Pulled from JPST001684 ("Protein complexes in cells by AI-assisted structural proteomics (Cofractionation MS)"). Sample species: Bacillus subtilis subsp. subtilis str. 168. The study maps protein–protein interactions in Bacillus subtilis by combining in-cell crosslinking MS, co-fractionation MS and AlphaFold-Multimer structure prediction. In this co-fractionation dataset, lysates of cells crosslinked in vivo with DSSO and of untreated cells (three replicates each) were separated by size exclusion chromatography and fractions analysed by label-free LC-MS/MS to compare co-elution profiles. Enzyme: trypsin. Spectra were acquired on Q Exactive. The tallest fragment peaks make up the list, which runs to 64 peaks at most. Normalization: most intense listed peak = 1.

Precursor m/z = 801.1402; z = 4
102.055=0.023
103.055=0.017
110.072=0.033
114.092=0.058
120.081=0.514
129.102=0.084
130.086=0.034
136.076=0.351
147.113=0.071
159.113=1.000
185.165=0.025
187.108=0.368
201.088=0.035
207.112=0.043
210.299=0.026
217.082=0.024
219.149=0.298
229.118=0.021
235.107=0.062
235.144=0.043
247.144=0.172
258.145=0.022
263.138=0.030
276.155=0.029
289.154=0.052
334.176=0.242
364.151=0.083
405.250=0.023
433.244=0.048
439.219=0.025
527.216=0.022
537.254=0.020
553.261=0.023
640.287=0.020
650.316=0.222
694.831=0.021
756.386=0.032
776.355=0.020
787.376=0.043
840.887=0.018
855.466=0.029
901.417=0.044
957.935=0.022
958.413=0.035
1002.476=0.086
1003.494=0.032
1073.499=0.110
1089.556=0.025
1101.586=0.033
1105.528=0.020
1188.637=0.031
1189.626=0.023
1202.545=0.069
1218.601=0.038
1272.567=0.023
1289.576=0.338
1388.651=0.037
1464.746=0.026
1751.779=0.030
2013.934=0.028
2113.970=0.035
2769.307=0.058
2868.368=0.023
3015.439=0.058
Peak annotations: 147.113 -> y1 +K; 276.155 -> y2 +E; 439.219 -> y3 +Y; 553.261 -> y4 +N; 650.316 -> y5 +P; 787.376 -> y6 +H; 901.417 -> y7 +N; 1002.476 -> y8 +T; 1073.499 -> y9 +A; 537.254 -> y9^2+; 1202.545 -> y10 +E; 1289.576 -> y11 +S; 1388.651 -> y12 +V; 694.831 -> y12^2+; 776.355 -> y13^2+ +Y; 840.887 -> y14^2+ +E; 1751.779 -> y15 +A; 957.935 -> y16^2+ +Y; 2013.934 -> y17 +V; 2769.307 -> y24; 2868.368 -> y25 +V; 3015.439 -> y26 +F; 187.108 -> b2 +SV; 334.176 -> b3 +F; 433.244 -> b4 +V; 1089.556 -> b10; 1188.637 -> b11 +V; 129.102 -> y1-18; 130.086 -> y1-17; 258.145 -> y2-18; 159.113 -> a2; 405.250 -> a4; 201.088 -> int(AE); 207.112 -> int(YA-28); 217.082 -> int(SE); 219.149 -> int(VF-28); 229.118 -> int(LD); 235.107 -> int(YA); 235.144 -> int(VY-28); 247.144 -> int(VF); 263.138 -> int(VY); 364.151 -> int(YAE); 527.216 -> int(YAEY); 102.055 -> immonium E; 110.072 -> immonium H; 120.081 -> immonium F; 136.076 -> immonium Y
Assignment: SVFVLDENGKVVYAEYVSEATNHPNYEK
Reliability: 99%
Mods: none
Calculated monoisotopic mass: 3200.5302 Da
Mass error: +0.5 ppm
Backbone bonds with an ion: 21 of 27
Species: Bacillus subtilis
Residues whose order the peaks leave open: S1-V2, L5-K10